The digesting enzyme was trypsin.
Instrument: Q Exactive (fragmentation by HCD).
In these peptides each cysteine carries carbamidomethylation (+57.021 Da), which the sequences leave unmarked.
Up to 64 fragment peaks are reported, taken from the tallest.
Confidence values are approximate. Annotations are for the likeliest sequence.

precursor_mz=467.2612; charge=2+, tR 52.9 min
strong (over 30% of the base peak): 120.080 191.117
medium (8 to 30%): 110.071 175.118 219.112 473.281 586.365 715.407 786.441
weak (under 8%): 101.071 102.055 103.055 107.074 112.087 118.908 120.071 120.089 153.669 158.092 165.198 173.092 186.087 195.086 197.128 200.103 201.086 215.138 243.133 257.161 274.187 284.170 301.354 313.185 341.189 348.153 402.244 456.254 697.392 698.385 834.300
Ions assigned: 101.07 -> imm. Q | 102.06 -> imm. E | 112.09 -> imm. R-NH3 | 120.08 -> imm. F | 158.09 -> y1-NH3 | 173.09 -> int(AE-CO) | 175.12 -> y1 | 191.12 -> a2 | 200.10 -> int(AQ) | 201.09 -> int(AE) | 215.14 -> int(EL-CO) | 219.11 -> b2 | 243.13 -> int(EL) | 257.16 -> y2-NH3 | 274.19 -> y2 | 313.19 -> int(LAQ) | 348.15 -> b3 | 402.24 -> y3 | 456.25 -> y4-NH3 | 473.28 -> y4 | 586.37 -> y5 | 697.39 -> y6-H2O | 698.39 -> y6-NH3 | 715.41 -> y6 | 786.44 -> y7
Matches: {"FAELAQVR": "99%"}
Monoisotopic mass: 932.5080 Da
Error: -0.1 ppm
Intensity explained: 89%
Order not fixed by the main ion series: none